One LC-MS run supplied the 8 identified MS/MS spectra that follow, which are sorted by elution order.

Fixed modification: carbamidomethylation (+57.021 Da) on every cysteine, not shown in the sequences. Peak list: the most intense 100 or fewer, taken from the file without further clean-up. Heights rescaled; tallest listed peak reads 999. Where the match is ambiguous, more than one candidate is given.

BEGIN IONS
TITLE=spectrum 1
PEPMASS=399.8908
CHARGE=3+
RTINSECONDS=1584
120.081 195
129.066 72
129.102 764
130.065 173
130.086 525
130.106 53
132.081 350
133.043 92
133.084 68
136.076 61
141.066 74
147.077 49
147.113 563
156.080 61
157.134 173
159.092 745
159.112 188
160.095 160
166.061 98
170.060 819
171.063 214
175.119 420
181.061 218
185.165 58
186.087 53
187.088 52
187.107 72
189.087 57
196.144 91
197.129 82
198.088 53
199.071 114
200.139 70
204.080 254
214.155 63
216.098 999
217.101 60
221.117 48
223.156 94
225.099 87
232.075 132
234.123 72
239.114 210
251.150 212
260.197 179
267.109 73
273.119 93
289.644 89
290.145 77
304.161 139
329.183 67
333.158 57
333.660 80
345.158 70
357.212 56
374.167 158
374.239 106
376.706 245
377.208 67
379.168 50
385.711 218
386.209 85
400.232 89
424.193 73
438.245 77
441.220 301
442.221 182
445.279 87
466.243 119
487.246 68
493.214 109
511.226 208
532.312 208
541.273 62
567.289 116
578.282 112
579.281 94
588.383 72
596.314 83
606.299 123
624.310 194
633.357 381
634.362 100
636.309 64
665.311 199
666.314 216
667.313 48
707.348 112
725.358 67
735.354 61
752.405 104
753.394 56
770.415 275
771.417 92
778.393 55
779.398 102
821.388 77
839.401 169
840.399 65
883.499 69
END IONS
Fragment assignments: y1 = 147.113; y2 = 260.197; y3 = 374.239; y4 = 445.279; y5 = 532.312; y6 = 633.357; y7 = 770.415; y7++ = 385.711; y8 = 883.499; b2 = 187.107; b7 = 753.394; y1-H2O = 129.102; y1-NH3 = 130.086; y3-NH3 = 357.212; y7-H2O = 752.405; y7-H2O++ = 376.706; a2 = 159.112; internal-SAN = 273.119; internal-SQI = 329.183; internal-TSAN = 374.167; internal-SQIH = 466.243; y1-H2O M+1 = 130.106; y7-H2O++ M+1 = 377.208; y7++ M+1 = 386.209; y6 M+1 = 634.362; y7 M+1 = 771.417
Possible sequences: {"VSQIHTSANIK": "confident"}
Theoretical neutral mass: 1196.6513 Da
Precursor error: -0.6 ppm
Matched intensity: 31%
Probably mixed in: WCALSHHER, 3+, precursor 399.18. Ions: y1 = 175.119; y2 = 304.161; y3 = 441.220; y4 = 578.282; y5 = 665.311; y6 = 778.393

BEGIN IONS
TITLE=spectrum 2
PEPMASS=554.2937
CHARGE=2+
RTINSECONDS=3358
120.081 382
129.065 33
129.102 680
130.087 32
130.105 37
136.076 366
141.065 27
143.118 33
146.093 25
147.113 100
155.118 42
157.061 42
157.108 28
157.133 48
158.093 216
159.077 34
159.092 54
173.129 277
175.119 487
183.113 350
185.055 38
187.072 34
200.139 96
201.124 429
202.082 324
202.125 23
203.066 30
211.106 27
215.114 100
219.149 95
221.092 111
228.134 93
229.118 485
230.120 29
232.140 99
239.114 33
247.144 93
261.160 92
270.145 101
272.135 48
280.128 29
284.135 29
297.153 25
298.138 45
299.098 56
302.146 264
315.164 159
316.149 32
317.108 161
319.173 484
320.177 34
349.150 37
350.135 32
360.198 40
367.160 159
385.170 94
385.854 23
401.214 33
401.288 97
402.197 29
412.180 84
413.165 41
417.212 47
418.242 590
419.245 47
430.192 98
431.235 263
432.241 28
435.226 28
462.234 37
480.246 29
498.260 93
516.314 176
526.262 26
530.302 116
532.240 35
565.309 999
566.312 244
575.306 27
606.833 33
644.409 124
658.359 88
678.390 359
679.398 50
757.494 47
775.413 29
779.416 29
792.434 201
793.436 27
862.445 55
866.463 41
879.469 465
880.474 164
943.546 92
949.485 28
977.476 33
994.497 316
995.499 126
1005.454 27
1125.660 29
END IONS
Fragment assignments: y1 = 175.119; y2 = 232.140; y3 = 319.173; y4 = 418.242; y5 = 565.309; y6 = 678.390; y7 = 792.434; y8 = 879.469; y9 = 994.497; b2 = 229.118; b3 = 316.149; b4 = 430.192; y1-H2O = 157.108; y1-NH3 = 158.093; y2-NH3 = 215.114; y3-NH3 = 302.146; y4-NH3 = 401.214; y7-NH3 = 775.413; y8-NH3 = 862.445; y8-H2O++ = 431.235; y9-NH3 = 977.476; b2-H2O = 211.106; b3-H2O = 298.138; b4-H2O = 412.180; b4-NH3 = 413.165; a2 = 201.124; a4 = 402.197; internal-DS-H2O = 185.055; internal-NL-CO = 200.139; internal-SN = 202.082; internal-DS = 203.066; internal-FV-CO = 219.149; internal-NL = 228.134; internal-FV = 247.144; internal-LF = 261.160; internal-DSN-H2O = 299.098; internal-SNL = 315.164; internal-DSN = 317.108; internal-SNLF = 462.234; immonium F = 120.081; a2 M+1 = 202.125; b2 M+1 = 230.120; y3 M+1 = 320.177; y4 M+1 = 419.245; y5 M+1 = 566.312; y6 M+1 = 679.398; y7 M+1 = 793.436; y8 M+1 = 880.474; y9 M+1 = 995.499
Possible sequences: {"LDSNLFVSGR": "confident"}
Theoretical neutral mass: 1106.5720 Da
Precursor error: +0.7 ppm
Matched intensity: 67%

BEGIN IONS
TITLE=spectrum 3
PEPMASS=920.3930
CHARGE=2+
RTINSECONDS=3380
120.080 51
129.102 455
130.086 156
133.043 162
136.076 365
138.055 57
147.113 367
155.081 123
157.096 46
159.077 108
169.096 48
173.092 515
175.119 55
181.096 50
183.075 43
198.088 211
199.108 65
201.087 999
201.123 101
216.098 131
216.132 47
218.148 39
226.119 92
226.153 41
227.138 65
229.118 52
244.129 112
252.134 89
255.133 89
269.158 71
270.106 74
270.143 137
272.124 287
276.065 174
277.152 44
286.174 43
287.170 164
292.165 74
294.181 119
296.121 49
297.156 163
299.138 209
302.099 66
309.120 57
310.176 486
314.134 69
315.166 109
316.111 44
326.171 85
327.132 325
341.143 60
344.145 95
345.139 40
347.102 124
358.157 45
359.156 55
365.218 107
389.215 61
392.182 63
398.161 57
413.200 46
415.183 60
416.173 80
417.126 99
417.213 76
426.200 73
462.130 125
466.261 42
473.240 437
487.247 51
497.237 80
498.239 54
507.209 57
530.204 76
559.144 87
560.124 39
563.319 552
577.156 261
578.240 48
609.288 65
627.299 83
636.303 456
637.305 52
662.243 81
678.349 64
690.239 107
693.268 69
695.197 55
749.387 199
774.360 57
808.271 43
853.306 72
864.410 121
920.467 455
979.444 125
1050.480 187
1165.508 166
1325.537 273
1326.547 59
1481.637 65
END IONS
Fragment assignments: y1 = 147.113; y2 = 310.176; y3 = 473.240; y4 = 636.303; y5 = 749.387; y6 = 864.410; y7 = 979.444; y8 = 1050.480; y9 = 1165.508; y10 = 1325.537; y12 = 1481.637; b2 = 201.087; b3 = 272.124; b4 = 359.156; y1-H2O = 129.102; y1-NH3 = 130.086; y2-H2O = 292.165; b2-H2O = 183.075; b4-H2O = 341.143; b6-H2O = 497.237; a2 = 173.092; a3 = 244.129; internal-GV = 157.096; internal-AS = 159.077; internal-ASG-H2O = 198.088; internal-DI-CO = 201.123; internal-ASG = 216.098; internal-DI = 229.118; internal-CD = 276.065; internal-YY-CO = 299.138; internal-DAD = 302.099; internal-ASGV = 315.166; internal-YY = 327.132; internal-DDI = 344.145; internal-EASG = 345.139; internal-CDA = 347.102; internal-DIY = 392.182; internal-ADDI = 415.183; internal-DADD = 417.126; internal-CDAD = 462.130; internal-DDIY = 507.209; immonium C(cam) = 133.043; immonium Y = 136.076; b6-H2O M+1 = 498.239; y4 M+1 = 637.305; y10 M+1 = 1326.547
Possible sequences: {"AEASGVCDADDIYYYK": "confident"}
Theoretical neutral mass: 1838.7669 Da
Precursor error: +2.5 ppm
Matched intensity: 64%

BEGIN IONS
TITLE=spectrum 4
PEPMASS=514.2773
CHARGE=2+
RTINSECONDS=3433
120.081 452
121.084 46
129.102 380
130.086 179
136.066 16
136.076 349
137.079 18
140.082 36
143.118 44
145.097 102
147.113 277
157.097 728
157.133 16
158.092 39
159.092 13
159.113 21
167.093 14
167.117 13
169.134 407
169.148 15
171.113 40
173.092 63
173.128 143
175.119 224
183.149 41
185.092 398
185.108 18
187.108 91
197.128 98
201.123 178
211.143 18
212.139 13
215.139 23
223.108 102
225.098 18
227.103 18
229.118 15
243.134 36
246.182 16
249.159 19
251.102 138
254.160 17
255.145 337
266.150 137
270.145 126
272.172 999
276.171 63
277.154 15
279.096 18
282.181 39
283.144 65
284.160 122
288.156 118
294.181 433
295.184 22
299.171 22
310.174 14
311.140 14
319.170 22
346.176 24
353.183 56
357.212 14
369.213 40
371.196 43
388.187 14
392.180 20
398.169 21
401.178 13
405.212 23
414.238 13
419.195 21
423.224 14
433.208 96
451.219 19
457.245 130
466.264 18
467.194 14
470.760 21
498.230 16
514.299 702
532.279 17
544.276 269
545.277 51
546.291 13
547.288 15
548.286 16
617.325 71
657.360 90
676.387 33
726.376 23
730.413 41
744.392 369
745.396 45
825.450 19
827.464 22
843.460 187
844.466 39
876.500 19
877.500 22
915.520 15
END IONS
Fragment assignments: y1 = 147.113; y2 = 294.181; y3 = 457.245; y4 = 544.276; y5 = 657.360; y6 = 744.392; y7 = 843.460; y8++ = 470.760; b2 = 185.092; b3 = 284.160; b4 = 371.196; y1-H2O = 129.102; y1-NH3 = 130.086; y2-H2O = 276.171; y2-NH3 = 277.154; y6-H2O = 726.376; y7-H2O = 825.450; b3-H2O = 266.150; b4-H2O = 353.183; b5-H2O = 466.264; a2 = 157.097; internal-VS-CO = 159.113; internal-PV-CO = 169.134; internal-SI-CO = 173.128; internal-VS = 187.108; internal-PV = 197.128; internal-SI = 201.123; internal-SY-CO = 223.108; internal-SY = 251.102; internal-SIS-H2O = 270.145; internal-YF-CO = 283.144; internal-SIS = 288.156; internal-YF = 311.140; internal-SYF = 398.169; internal-SISY = 451.219; immonium F = 120.081; immonium Y = 136.076; immonium F M+1 = 121.084; immonium Y M+1 = 137.079; y2 M+1 = 295.184; y4 M+1 = 545.277; y6 M+1 = 745.396; y7 M+1 = 844.466
Possible sequences: {"SPVSISYFK": "confident"}
Theoretical neutral mass: 1026.5386 Da
Precursor error: +1.4 ppm
Matched intensity: 64%

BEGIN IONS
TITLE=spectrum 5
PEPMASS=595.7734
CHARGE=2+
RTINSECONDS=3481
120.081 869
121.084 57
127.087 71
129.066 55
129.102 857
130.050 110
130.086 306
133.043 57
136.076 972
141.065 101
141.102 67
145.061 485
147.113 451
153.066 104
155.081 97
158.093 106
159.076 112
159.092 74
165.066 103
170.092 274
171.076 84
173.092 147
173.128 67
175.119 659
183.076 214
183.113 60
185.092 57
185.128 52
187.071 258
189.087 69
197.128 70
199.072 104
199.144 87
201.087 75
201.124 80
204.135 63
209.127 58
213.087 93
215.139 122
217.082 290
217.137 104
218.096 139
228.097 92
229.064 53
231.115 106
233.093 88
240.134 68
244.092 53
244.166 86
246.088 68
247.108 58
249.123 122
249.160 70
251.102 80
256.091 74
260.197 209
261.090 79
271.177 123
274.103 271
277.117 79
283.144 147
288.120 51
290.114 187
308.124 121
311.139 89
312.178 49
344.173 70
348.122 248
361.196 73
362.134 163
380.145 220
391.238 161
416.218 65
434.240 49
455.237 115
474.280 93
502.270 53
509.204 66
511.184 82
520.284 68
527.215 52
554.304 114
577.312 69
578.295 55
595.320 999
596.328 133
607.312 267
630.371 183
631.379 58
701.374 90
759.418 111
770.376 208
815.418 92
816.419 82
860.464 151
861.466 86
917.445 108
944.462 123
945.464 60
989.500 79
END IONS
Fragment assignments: y1 = 147.113; y2 = 260.197; y3 = 391.238; y4 = 520.284; y5 = 607.312; y6 = 770.376; y7 = 917.445; b2 = 145.061; b3 = 274.103; y1-H2O = 129.102; y1-NH3 = 130.086; y4-H2O = 502.270; b3-H2O = 256.091; internal-SEM = 348.122; internal-YSE-H2O = 362.134; internal-YSE = 380.145; internal-YSEM = 511.184; internal-EFYS = 527.215; immonium F = 120.081; immonium Y = 136.076; immonium F M+1 = 121.084
Possible sequences: {"SGEFYSEMIK": "confident"}
Theoretical neutral mass: 1189.5325 Da
Precursor error: -0.2 ppm
Matched intensity: 40%

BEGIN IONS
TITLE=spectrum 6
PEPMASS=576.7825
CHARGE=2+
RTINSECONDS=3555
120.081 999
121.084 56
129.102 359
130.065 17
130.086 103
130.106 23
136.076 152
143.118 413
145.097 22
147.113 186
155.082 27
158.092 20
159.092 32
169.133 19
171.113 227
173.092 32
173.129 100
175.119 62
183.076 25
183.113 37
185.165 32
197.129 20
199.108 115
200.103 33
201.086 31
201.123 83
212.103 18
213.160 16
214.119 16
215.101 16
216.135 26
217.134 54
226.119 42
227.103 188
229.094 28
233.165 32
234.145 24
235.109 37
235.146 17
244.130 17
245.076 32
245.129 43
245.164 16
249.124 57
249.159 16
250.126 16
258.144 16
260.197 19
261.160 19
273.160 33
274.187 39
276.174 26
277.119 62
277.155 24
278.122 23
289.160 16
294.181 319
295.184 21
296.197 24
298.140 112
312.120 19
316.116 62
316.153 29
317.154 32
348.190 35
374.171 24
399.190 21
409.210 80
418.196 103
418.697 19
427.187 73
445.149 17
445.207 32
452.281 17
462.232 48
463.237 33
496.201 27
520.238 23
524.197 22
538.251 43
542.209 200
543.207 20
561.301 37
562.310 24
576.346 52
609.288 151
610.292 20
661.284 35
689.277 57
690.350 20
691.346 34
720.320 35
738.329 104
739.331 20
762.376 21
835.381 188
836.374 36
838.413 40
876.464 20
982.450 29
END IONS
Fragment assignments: y1 = 147.113; y2 = 294.181; y3 = 409.210; y4 = 538.251; y5 = 609.288; y6 = 738.329; y7 = 835.381; y7++ = 418.196; y8 = 982.450; b2 = 171.113; y1-H2O = 129.102; y1-NH3 = 130.086; y2-NH3 = 277.155; y4-H2O = 520.238; y6-H2O = 720.320; a2 = 143.118; internal-EA-CO = 173.092; internal-EA-H2O = 183.076; internal-PE-CO = 199.108; internal-EA = 201.086; internal-FP-CO = 217.134; internal-PE = 227.103; internal-ED = 245.076; internal-FP = 245.129; internal-PEA = 298.140; internal-AED = 316.116; internal-FPE = 374.171; internal-FPEA = 445.207; internal-PEAED = 542.209; internal-PEAEDF = 689.277; immonium F = 120.081; immonium F M+1 = 121.084; y1-H2O M+1 = 130.106; y2 M+1 = 295.184; y7++ M+1 = 418.697; y5 M+1 = 610.292; y6 M+1 = 739.331
Possible sequences: {"AVFPEAEDFK": "confident"}
Theoretical neutral mass: 1151.5499 Da
Precursor error: +0.5 ppm
Matched intensity: 69%

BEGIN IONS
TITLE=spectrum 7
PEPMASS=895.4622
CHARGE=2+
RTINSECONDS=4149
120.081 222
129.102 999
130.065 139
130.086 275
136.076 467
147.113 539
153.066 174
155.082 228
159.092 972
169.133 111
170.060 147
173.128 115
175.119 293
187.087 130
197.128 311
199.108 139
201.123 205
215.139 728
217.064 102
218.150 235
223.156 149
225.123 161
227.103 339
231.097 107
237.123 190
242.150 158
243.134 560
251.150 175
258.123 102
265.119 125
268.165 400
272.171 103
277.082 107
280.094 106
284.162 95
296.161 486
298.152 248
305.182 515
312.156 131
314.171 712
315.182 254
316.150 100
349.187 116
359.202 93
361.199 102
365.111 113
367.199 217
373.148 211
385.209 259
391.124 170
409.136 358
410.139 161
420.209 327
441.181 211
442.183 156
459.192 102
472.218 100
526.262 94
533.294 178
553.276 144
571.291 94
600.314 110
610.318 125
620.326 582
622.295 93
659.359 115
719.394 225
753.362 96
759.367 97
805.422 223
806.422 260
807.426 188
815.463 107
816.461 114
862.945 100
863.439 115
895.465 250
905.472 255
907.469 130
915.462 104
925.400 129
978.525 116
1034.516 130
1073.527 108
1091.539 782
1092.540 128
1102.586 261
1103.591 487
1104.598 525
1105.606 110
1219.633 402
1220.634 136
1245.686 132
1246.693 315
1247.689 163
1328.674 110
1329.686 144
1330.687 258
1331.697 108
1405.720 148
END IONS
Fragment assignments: y1 = 147.113; y2 = 218.150; y3 = 305.182; y4 = 420.209; y5 = 533.294; y6 = 620.326; y7 = 719.394; y8 = 905.472; y9 = 1034.516; y10 = 1091.539; y11 = 1219.633; y11++ = 610.318; y12 = 1405.720; b2 = 243.134; b3 = 314.171; b4 = 385.209; b5 = 571.291; y1-H2O = 129.102; y1-NH3 = 130.086; y2-NH3 = 201.123; y10-H2O = 1073.527; b2-H2O = 225.123; b3-H2O = 296.161; b4-H2O = 367.199; b5-H2O = 553.276; a2 = 215.139; parent++ = 895.465; internal-AW = 258.123; internal-WK = 315.182; internal-SLD = 316.150; internal-GEW = 373.148; internal-GEWV = 472.218; immonium W = 159.092; y10 M+1 = 1092.540; y11 M+1 = 1220.634
Possible sequences: {"ELAAWKGEWVSLDSAK": "confident"}
Theoretical neutral mass: 1788.9046 Da
Precursor error: +2.9 ppm
Matched intensity: 51%

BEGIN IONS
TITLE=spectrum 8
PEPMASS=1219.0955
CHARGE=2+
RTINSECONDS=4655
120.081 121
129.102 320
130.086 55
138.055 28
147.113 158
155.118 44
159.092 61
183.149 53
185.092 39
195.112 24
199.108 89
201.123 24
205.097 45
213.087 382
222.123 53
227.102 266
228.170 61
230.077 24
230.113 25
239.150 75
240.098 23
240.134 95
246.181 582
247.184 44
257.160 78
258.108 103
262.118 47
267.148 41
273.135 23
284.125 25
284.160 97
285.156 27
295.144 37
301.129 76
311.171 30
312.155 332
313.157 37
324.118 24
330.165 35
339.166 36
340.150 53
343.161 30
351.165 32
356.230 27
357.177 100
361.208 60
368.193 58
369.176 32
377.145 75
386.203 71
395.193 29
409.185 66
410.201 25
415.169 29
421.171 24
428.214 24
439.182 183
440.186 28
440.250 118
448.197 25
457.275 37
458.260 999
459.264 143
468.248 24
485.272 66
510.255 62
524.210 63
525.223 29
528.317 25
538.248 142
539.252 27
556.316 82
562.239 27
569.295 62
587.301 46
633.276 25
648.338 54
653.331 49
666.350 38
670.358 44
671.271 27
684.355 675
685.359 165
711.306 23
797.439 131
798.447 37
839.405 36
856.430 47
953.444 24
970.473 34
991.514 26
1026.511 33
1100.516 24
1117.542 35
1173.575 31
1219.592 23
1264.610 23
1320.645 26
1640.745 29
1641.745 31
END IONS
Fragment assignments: y1 = 147.113; y2 = 246.181; y3 = 361.208; y4 = 458.260; y5 = 587.301; y6 = 684.355; y7 = 797.439; y9 = 1026.511; y10 = 1173.575; y11 = 1320.645; b2 = 257.160; b3 = 386.203; b4 = 485.272; b6 = 670.358; b7 = 856.430; b8 = 970.473; b9 = 1117.542; b10 = 1264.610; b13 = 1640.745; y1-H2O = 129.102; y1-NH3 = 130.086; y2-H2O = 228.170; y4-H2O = 440.250; y5-H2O = 569.295; y6-H2O = 666.350; b2-H2O = 239.150; b2-NH3 = 240.134; b3-H2O = 368.193; b3-NH3 = 369.176; b4-NH3 = 468.248; b7-NH3 = 839.405; b8-NH3 = 953.444; b9-NH3 = 1100.516; a4 = 457.275; internal-PD-CO = 185.092; internal-PE-CO = 199.108; internal-PD = 213.087; internal-PE = 227.102; internal-ND = 230.077; internal-QE-CO = 230.113; internal-QE-H2O = 240.098; internal-QE = 258.108; internal-NF = 262.118; internal-FF-CO = 267.148; internal-NW-CO = 273.135; internal-VAN = 285.156; internal-FF = 295.144; internal-NW = 301.129; internal-PDV = 312.155; internal-QEV-H2O = 339.166; internal-NDI = 343.161; internal-QEV = 357.177; internal-FND = 377.145; internal-NFF = 409.185; internal-NWN = 415.169; internal-QEVA = 428.214; internal-PEPD = 439.182; internal-WNF = 448.197; internal-FFND = 524.210; internal-PEPDV = 538.248; internal-NWNF = 562.239; immonium F = 120.081; immonium W = 159.092; y2 M+1 = 247.184; internal-PDV M+1 = 313.157; internal-PEPD M+1 = 440.186; y4 M+1 = 459.264; internal-PEPDV M+1 = 539.252; y6 M+1 = 685.359; y7 M+1 = 798.447; b13 M+1 = 1641.745
Possible sequences: {"KQEVANWNFFFNDIPEPDVK": "confident"}
Theoretical neutral mass: 2436.1750 Da
Precursor error: +0.6 ppm
Matched intensity: 87%

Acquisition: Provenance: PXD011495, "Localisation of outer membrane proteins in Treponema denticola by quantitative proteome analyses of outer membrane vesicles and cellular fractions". The sample originates from Treponema denticola ATCC 35405. Label-free proteomics of Treponema denticola outer membrane vesicles and cellular fractions to localise outer membrane proteins and lipoproteins. Whole cell samples are compared with other fractions across replicates. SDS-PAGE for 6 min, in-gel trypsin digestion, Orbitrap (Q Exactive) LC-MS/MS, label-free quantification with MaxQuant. Sample conditions: strain: ATCC 35405. Enzymatic digestion was performed using trypsin. The instrument in this experiment was Q Exactive.